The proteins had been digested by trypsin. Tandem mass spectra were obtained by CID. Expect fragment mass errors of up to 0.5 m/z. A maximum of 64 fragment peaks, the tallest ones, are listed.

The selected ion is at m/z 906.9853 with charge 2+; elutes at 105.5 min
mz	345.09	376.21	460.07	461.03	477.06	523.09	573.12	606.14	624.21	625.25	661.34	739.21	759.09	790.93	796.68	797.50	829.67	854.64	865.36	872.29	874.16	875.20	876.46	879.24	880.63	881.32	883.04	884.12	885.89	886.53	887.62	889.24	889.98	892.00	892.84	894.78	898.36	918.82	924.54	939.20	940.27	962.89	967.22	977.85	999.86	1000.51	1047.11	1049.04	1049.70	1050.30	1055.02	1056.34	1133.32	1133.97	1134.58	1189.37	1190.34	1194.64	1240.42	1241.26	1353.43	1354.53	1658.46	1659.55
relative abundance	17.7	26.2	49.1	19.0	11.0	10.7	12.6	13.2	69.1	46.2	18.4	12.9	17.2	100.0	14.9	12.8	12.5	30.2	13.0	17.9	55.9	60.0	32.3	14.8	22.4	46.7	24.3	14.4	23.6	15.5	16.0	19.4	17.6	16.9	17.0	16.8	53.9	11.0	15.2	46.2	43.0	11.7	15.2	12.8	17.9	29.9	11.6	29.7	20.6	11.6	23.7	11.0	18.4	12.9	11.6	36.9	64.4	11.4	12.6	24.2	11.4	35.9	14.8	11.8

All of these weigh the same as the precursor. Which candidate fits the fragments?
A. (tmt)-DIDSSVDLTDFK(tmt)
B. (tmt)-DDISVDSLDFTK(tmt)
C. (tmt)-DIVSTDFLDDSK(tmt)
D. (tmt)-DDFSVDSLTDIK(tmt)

B

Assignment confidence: confident, 99%
Explained peaks: 376.21 = y1 +K(tmt), 477.06 = y2 +T, 624.21 = y3 +F, 739.21 = y4 +D, 939.20 = y6 +SL, 1240.42 = y9 +SVD, 1353.43 = y10 +I, 345.09 = b1 +(tmt)-D, 460.07 = b2 +D, 573.12 = b3 +I, 759.09 = b5 +SV, 874.16 = b6 +D, 1189.37 = b9 +SLD, 606.14 = y3-H2O, 1056.34 = b8-H2O, 461.03 = b2 13C